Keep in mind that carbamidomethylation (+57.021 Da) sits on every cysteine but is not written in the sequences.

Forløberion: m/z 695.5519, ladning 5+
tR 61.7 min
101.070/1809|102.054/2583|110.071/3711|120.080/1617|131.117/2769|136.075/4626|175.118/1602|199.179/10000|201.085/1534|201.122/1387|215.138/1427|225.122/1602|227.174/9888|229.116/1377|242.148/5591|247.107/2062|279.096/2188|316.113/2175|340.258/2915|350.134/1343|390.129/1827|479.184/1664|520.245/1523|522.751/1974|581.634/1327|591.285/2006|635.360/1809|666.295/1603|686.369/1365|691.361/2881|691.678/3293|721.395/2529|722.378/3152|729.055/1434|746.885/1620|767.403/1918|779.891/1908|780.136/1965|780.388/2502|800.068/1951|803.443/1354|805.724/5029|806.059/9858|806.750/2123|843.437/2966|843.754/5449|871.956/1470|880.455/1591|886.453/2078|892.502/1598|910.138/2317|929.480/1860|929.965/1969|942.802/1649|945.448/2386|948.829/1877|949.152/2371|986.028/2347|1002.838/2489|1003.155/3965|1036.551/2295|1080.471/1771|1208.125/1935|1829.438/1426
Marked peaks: a2 199.179; b2 227.174; y21 3+ M+1 806.059; y21 3+ 805.724; Imm-Y 136.075; Imm-H 110.071; y22 3+ 843.437; b3 340.258; y18 3+ 691.361; y26 3+ 1002.838; y8 945.448; y24 3+ 910.138; y18 2+ 1036.551; y23 3+ 886.453; y10 2+ 591.285; y9 2+ 522.751; y21 2+ 1208.125; y20 3+ 767.403; b8-NH3 929.480; int(YDAE) 479.184; y13 2+ 746.885; y5 666.295; y1 175.118; y3 2+ 225.122; int(LQYD) 520.245; y15 2+ 871.956; y19 3+ 729.055; y15 3+ 581.634
Candidate: LLLQYDAEIDDITLDHLTPLHVAAHCGHHR
P(correct): 90%
Molecular formula: C153H237N45O46S
Calculated monoisotopic mass: 3472.7310 Da
Matched intensity: 52%
Organism: Homo sapiens
Order not fixed by the main ion series: Y5-D6, T13-D15, H16-L17, T18-L20, A23-H25, C26-G27

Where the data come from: Species of origin: Homo sapiens. Digested with trypsin. Fragmentation by HCD.